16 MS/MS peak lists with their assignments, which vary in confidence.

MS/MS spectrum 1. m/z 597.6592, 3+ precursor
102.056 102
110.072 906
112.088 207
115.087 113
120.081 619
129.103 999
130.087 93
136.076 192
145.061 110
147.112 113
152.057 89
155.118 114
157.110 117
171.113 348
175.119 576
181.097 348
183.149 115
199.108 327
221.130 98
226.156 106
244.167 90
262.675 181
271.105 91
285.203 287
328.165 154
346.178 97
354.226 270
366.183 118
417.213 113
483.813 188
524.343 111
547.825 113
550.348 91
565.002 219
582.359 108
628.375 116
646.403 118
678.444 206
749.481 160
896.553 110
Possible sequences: {"SGSGIKQS[Phospho]PISKPIRR": "90%"}
Matched intensity: 20%
Cleavages seen: 3 of 15
Marked peaks:
112.088	R-NH3 immonium
145.061	b2
157.110	y1-H2O
175.119	y1
271.105	b4-H2O
483.813	y8++
565.002	precursor-H3PO4+++
582.359	y10-H3PO4++
646.403	y11-H3PO4++

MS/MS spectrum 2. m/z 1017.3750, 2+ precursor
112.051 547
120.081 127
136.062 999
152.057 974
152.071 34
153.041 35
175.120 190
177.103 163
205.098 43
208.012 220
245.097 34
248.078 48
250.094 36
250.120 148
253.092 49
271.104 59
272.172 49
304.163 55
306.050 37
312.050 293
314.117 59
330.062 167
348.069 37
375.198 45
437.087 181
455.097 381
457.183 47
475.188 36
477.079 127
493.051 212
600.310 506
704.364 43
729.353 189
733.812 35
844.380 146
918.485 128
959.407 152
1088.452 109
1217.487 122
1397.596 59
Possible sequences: {"GFSNS[Phospho]PM[Oxidation]EEDDEPQAER": "95%"}
Matched intensity: 27%
Cleavages seen: 10 of 16
Marked peaks:
120.081	F immonium
175.120	y1
177.103	a2
205.098	b2
304.163	y2
375.198	y3
475.188	b5-H3PO4
600.310	y5
729.353	y6
844.380	y7
959.407	y8
1088.452	y9
1217.487	y10

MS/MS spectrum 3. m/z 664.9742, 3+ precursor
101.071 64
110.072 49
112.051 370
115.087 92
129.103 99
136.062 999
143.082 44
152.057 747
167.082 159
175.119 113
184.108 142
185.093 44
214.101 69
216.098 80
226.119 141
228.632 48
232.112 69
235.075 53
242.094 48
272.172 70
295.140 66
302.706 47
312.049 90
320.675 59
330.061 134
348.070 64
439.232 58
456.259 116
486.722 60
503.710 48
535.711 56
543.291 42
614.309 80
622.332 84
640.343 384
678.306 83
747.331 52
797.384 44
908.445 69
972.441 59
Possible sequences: {"ATQQGS[Phospho]PTSTSGAVPSPPSR": "25%", "ATQQGSPTSTS[Phospho]GAVPSPPSR": "10%", "ATQQGSPTST[Phospho]SGAVPSPPSR": "5%", "ATQQGSPTS[Phospho]TSGAVPSPPSR": "5%"}
Marked peaks (best match):
101.071	Q immonium
175.119	y1
228.632	y4++
320.675	y6++
439.232	y4-NH3
456.259	y4
543.291	y5
622.332	y6-H2O
640.343	y6

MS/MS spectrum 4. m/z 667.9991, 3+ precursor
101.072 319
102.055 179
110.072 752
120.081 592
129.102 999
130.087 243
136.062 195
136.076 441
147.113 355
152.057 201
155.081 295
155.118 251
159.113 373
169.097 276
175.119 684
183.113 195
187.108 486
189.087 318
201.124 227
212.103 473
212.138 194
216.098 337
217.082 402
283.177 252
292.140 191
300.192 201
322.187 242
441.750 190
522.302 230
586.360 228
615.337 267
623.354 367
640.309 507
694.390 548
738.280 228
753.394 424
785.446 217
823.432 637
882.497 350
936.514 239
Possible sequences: {"YGAT[Phospho]PPAISQLEATSLFR": "90%"}
Matched intensity: 40%
Cleavages seen: 8 of 17
Marked peaks:
101.072	Q immonium
102.055	E immonium
120.081	F immonium
136.076	Y immonium
175.119	y1
322.187	y2
522.302	y4
623.354	y5
640.309	b7-H3PO4
694.390	y6
738.280	b7
753.394	b8-H3PO4
823.432	y7
936.514	y8

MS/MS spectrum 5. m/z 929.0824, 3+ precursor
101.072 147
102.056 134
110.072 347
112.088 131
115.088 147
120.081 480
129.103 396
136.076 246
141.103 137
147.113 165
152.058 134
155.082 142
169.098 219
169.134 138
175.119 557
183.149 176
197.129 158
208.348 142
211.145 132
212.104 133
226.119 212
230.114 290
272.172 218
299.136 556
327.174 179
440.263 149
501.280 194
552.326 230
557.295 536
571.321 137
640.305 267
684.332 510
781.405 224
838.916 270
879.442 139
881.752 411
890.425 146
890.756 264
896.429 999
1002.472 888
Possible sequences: {"RTS[Phospho]IEDPDDDEAEEIFVSRPTGAR": "60%", "RT[Phospho]SIEDPDDDEAEEIFVSRPTGAR": "30%"}
Marked peaks (best match):
102.056	E immonium
112.088	R-NH3 immonium
120.081	F immonium
175.119	y1
212.104	internal TGA-H2O
230.114	internal TGA
327.174	b3-H3PO4
440.263	b4-H3PO4
501.280	y5
552.326	y10++
684.332	b6-H3PO4
781.405	y14++
838.916	y15++
896.429	y16++
1002.472	y18++

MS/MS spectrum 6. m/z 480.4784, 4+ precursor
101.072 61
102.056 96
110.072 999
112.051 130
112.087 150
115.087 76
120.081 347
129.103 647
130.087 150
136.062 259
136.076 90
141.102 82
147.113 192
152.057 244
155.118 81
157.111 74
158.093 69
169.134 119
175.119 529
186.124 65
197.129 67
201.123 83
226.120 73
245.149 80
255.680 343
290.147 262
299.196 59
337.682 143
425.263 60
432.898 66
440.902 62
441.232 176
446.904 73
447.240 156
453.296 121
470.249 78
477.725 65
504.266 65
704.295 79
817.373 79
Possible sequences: {"RKASIS[Phospho]NGAHIQNGDDR": "45%", "RKAS[Phospho]ISNGAHIQNGDDR": "45%"}
Marked peaks (best match):
101.072	Q immonium
110.072	H immonium
112.087	R-NH3 immonium
158.093	y1-NH3
175.119	y1
186.124	b5+++
290.147	y2
425.263	b4-H2O
477.725	y8++
704.295	y6
817.373	y7

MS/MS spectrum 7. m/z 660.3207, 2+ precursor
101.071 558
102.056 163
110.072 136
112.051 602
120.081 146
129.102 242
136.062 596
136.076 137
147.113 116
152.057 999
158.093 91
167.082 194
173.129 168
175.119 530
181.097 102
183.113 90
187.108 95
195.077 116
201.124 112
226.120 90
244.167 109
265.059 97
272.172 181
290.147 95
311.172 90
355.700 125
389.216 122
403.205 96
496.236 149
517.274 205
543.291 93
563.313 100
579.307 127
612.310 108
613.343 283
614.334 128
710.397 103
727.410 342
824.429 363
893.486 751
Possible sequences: {"LSQPS[Phospho]PIQVDR": "99%"}
Matched intensity: 38%
Cleavages seen: 7 of 10
Marked peaks:
101.071	Q immonium
158.093	y1-NH3
173.129	a2
175.119	y1
183.113	b2-H2O
201.124	b2
290.147	y2
311.172	b3-H2O
355.700	y6-NH3++
389.216	y3
496.236	y8++
517.274	y4
727.410	y6
893.486	y8-H3PO4

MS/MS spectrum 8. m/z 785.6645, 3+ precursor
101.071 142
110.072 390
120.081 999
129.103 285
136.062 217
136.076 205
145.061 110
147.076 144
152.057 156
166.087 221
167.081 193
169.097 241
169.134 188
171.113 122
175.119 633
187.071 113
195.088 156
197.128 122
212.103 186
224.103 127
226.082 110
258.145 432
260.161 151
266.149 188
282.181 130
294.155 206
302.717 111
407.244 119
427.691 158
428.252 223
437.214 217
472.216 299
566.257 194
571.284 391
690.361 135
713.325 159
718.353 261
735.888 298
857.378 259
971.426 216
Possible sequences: {"SGLAGETYS[Phospho]PVNQNGSFEFDR": "70%", "SGLAGETY[Phospho]SPVNQNGSFEFDR": "10%", "SGLAGET[Phospho]YSPVNQNGSFEFDR": "10%"}
Marked peaks (best match):
101.071	Q immonium
120.081	F immonium
136.076	Y immonium
145.061	b2
175.119	y1
258.145	b3
437.214	y3
566.257	y4
713.325	y5
857.378	y7
971.426	y8

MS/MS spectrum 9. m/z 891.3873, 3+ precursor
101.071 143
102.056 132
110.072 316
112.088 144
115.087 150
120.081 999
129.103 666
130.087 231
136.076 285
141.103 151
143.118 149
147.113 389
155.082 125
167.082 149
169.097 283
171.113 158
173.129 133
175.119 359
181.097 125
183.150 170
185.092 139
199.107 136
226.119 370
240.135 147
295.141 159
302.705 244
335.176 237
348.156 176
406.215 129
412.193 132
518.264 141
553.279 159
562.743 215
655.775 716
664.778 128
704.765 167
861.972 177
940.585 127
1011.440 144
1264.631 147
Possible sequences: {"RS[Phospho]ADYDRYDADPAILSDDFAGMK": "90%"}
Matched intensity: 56%
Cleavages seen: 5 of 22
Marked peaks:
112.088	R-NH3 immonium
120.081	F immonium
129.103	y1-H2O
130.087	y1-NH3
136.076	Y immonium
141.103	internal PA-CO
147.113	y1
169.097	internal PA
335.176	y3
406.215	y4
412.193	b4-H3PO4
553.279	y5
562.743	b9-H3PO4++
655.775	b11-H3PO4++
704.765	b11++
1011.440	b18-H3PO4++
1264.631	y12

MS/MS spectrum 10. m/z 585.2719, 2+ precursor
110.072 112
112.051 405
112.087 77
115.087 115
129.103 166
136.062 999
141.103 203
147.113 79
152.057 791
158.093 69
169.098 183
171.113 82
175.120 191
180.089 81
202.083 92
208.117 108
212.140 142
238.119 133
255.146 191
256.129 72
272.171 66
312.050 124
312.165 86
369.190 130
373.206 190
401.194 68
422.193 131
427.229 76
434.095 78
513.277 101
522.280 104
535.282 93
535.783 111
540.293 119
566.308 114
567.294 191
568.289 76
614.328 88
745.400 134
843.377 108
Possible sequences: {"ASPAPPHS[Phospho]PTK": "65%", "ASPAPPHSPT[Phospho]K": "25%"}
Marked peaks (best match):
110.072	H immonium
129.103	y1-H2O
147.113	y1
238.119	b3-H2O
256.129	b3
373.206	y7-H3PO4++
422.193	y7++
745.400	y7-H3PO4
843.377	y7

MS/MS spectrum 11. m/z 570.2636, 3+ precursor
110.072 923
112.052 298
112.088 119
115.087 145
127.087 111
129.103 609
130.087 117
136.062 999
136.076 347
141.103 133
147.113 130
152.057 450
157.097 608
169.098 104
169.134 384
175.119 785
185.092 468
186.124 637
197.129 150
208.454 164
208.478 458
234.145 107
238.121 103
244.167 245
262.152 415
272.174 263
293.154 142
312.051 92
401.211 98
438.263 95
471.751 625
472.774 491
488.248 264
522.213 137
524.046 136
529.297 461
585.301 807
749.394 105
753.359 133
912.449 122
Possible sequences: {"NVM[Oxidation]IRS[Phospho]PTEPPESR": "85%"}
Matched intensity: 26%
Cleavages seen: 5 of 13
Marked peaks:
112.088	R-NH3 immonium
175.119	y1
186.124	a2
262.152	y2
293.154	y5++
488.248	y4
522.213	internal RS[Phospho]PT
585.301	y5
912.449	y8

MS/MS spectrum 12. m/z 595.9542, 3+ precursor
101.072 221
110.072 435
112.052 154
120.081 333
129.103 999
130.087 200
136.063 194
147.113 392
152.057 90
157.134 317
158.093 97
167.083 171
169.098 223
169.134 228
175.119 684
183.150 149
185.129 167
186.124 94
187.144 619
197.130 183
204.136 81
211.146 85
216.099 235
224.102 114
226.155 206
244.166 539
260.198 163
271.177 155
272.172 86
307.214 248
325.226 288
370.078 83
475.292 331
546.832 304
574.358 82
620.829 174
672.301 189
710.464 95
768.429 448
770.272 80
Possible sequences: {"KGS[Phospho]SSADGVTNQVSQLK": "30%", "KGSSS[Phospho]ADGVTNQVSQLK": "25%", "KGSS[Phospho]SADGVTNQVSQLK": "25%"}
Marked peaks (best match):
101.072	Q immonium
129.103	y1-H2O
130.087	y1-NH3
147.113	y1
169.098	b2-NH3
186.124	b2
260.198	y2
475.292	y4
574.358	y5
672.301	b8-H3PO4
770.272	b8

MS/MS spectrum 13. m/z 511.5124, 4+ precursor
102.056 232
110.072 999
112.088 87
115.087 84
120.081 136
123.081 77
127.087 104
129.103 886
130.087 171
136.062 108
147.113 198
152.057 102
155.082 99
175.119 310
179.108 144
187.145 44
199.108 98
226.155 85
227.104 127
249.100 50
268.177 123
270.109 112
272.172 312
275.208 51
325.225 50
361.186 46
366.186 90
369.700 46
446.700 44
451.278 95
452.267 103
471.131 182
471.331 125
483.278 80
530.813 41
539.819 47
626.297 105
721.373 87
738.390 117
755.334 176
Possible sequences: {"KRPSPGDEPESS[Phospho]PKPVKK": "70%", "KRPSPGDEPES[Phospho]SPKPVKK": "20%"}
Marked peaks (best match):
102.056	E immonium
112.088	R-NH3 immonium
129.103	y1-H2O
130.087	y1-NH3
147.113	y1
268.177	b2-NH3
275.208	y2
361.186	b7-NH3++
369.700	b7++
451.278	b4-H2O
452.267	b4-NH3
471.331	y4
539.819	y10-H3PO4++
738.390	b7

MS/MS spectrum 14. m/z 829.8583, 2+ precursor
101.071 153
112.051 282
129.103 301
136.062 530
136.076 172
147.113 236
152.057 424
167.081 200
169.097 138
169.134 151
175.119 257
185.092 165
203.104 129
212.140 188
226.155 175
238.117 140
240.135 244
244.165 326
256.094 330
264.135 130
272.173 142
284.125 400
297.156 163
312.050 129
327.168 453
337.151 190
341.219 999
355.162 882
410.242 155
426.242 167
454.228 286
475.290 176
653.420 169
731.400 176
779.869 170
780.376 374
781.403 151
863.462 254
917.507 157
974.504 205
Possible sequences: {"VDS[Phospho]AVQGLEATS[Phospho]PPK": "95%"}
Matched intensity: 37%
Cleavages seen: 3 of 14
Marked peaks:
101.071	Q immonium
129.103	y1-H2O
147.113	y1
226.155	y2-H2O
244.165	y2
284.125	b3-H3PO4
341.219	y3
355.162	b4-H3PO4
410.242	y4-H3PO4
454.228	b5-H3PO4

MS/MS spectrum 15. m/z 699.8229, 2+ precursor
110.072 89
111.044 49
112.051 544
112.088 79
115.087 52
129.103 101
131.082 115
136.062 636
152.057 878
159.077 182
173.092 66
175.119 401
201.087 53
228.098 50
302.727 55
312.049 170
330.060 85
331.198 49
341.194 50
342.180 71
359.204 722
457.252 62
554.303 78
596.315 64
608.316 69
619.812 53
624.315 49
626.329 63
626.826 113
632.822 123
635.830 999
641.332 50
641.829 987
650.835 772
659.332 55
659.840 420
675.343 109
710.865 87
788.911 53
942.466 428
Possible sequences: {"SASTTARPST[Phospho]PSR": "85%", "SASTTARPS[Phospho]TPSR": "5%"}
Matched intensity: 33%
Cleavages seen: 4 of 12
Marked peaks (best match):
112.088	R-NH3 immonium
131.082	a2
159.077	b2
175.119	y1
228.098	b3-H2O
341.194	y3-H2O
342.180	y3-NH3
359.204	y3
626.329	y6-H3PO4
650.835	precursor-H3PO4++
675.343	b7
942.466	b10-H3PO4

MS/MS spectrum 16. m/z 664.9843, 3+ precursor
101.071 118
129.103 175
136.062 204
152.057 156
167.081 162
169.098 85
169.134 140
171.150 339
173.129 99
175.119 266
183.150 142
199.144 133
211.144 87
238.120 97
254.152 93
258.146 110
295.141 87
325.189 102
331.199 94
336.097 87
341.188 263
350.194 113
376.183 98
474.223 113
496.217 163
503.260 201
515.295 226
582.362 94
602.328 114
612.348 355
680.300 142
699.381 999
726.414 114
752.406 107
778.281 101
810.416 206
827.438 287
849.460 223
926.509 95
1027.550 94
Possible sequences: {"TSAANS[Phospho]PSVATVQPVAQER": "55%", "TS[Phospho]AANSPSVATVQPVAQER": "15%", "T[Phospho]SAANSPSVATVQPVAQER": "10%", "TSAANSPS[Phospho]VATVQPVAQER": "5%"}
Marked peaks (best match):
101.071	Q immonium
175.119	y1
258.146	internal SVA
325.189	internal VQP
341.188	y6-H2O++
350.194	y6++
503.260	y4
602.328	y5
699.381	y6
778.281	b8-H2O
810.416	y7-NH3
827.438	y7
926.509	y8
1027.550	y9

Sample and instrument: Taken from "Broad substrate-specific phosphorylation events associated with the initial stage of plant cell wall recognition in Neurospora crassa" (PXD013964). Species sampled: Neurospora crassa. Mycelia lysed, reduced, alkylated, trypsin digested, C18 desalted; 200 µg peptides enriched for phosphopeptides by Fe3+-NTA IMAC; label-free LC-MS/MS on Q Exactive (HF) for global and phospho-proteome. The protein sample was treated with trypsin for digestion.